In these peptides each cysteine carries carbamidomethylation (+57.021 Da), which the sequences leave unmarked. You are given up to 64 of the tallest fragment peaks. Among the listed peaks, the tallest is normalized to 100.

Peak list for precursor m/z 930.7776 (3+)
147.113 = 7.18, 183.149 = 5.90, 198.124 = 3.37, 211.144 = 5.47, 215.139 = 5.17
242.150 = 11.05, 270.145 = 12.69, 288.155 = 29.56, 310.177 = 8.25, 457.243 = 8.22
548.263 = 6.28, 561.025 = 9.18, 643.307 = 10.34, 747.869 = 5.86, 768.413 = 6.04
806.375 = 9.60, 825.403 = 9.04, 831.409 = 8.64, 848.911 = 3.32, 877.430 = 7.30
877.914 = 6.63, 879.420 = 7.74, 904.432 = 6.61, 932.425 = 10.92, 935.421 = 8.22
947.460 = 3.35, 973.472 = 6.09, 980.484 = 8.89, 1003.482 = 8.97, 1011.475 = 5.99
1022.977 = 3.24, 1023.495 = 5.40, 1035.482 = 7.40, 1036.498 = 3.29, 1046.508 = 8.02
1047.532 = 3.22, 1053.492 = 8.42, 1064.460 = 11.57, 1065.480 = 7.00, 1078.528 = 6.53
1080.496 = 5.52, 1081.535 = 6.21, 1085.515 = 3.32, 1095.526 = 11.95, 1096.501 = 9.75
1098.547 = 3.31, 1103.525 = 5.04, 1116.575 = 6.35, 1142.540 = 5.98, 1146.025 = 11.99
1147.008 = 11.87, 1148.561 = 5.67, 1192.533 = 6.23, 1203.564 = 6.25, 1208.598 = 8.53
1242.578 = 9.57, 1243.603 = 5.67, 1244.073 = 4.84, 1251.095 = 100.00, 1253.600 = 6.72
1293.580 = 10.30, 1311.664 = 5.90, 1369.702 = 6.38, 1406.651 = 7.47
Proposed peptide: (+42.01)-TKPIWTRNTEDITQEEYGEFYK (prob. 99%)
Chemical formula: C126H184N30O42; Matched intensity: 37%; Cleavages seen: 11 of 21; From protein: Putative heat shock protein HSP 90-beta 2 (HSP90AB2P, Q58FF8); Residues: 207-228; Organism: Homo sapiens; Measured neutral mass: 2789.311 Da; Order not fixed by the main ion series: T1-T6, R7-D11, G18-E19
Labelled peaks:
1251.095 → y20-H2O 2+
1146.025 → y18-H2O 2+
1064.460 → y8
643.307 → y5
1293.580 → y10
806.375 → y6
310.177 → y2
457.243 → y3
935.421 → y7
1406.651 → y11
147.113 → y1
1192.533 → y9
768.413 → int. PIWTRN
1011.475 → y16 2+

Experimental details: Derived from Homo sapiens. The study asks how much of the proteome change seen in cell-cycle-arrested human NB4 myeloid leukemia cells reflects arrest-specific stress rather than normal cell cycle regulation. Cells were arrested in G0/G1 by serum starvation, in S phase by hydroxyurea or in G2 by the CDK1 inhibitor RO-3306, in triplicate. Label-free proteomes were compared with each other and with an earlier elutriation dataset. Sample conditions: strain: NB4; material: cells; medium: RPMI-1640; method: label-free nanoLC-MS/MS, Q Exactive, Top10 HCD. The enzyme used for digestion was trypsin. Fragmentation was carried out by HCD.